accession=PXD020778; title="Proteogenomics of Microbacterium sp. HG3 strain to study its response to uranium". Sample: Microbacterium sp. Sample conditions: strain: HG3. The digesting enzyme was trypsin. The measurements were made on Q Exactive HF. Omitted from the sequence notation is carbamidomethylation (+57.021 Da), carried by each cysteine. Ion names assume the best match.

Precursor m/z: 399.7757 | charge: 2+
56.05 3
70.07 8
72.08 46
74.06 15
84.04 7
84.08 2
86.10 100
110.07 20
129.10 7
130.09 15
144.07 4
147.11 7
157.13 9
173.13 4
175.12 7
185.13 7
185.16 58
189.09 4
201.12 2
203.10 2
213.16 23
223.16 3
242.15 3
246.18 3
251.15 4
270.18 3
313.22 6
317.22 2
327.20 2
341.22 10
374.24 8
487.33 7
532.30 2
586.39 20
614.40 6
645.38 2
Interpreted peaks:
147.11 y1
246.18 y2
317.22 y3
374.24 y4
487.33 y5
586.39 y6
213.16 b2
129.10 y1-H2O
130.09 y1-NH3
185.16 a2
242.15 int. LGA
270.18 int. VLG
341.22 int. VLGA
72.08 imm(V)
84.08 imm(K-NH3)
86.10 imm(L/I)
Best hit: LVVLGAVK 0.99
Theoretical neutral mass: 797.5375 Da | Precursor error: -0.8 ppm | Bonds covered: 6 of 7 | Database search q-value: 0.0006